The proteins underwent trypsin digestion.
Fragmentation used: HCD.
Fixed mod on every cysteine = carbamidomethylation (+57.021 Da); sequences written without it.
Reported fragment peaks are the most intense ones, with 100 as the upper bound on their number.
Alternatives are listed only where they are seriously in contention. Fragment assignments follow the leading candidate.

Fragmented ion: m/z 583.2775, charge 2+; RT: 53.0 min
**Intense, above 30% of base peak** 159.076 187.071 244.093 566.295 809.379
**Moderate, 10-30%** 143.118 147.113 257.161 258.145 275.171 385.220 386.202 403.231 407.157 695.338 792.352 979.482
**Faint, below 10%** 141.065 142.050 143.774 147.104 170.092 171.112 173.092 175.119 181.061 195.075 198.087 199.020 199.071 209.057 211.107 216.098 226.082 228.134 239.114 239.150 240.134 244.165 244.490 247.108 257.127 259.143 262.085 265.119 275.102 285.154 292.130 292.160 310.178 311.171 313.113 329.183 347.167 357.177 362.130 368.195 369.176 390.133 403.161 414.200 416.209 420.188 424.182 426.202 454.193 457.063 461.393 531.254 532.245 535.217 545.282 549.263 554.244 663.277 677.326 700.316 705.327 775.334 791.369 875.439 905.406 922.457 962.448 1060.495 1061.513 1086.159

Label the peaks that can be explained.
147.113 is y1 +K, 275.171 is y2 +Q, 403.231 is y3 +Q, 566.295 is y4 +Y, 695.338 is y5 +E, 809.379 is y6 +N, 922.457 is y7 +L, 979.482 is y8 +G, 187.071 is b2 +DA, 244.093 is b3 +G, 357.177 is b4 +L, 257.161 is y2-H2O, 258.145 is y2-NH3, 385.220 is y3-H2O, 386.202 is y3-NH3, 549.263 is y4-NH3, 677.326 is y5-H2O, 791.369 is y6-H2O, 792.352 is y6-NH3, 226.082 is b3-H2O, 454.193 is b5-NH3, 159.076 is a2, 216.098 is a3, 329.183 is a4, 143.118 is GL-CO internal, 171.112 is GL internal, 228.134 is LN internal, 257.127 is QQ internal, 285.154 is GLN internal, 292.130 is YQ internal, 407.157 is NEY internal, 414.200 is GLNE internal, 420.188 is YQQ internal, 535.217 is NEYQ internal

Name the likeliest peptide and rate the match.
DAGLNEYQQK (0.99)

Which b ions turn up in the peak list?
b2, b3 and b4.

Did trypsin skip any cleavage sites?
None.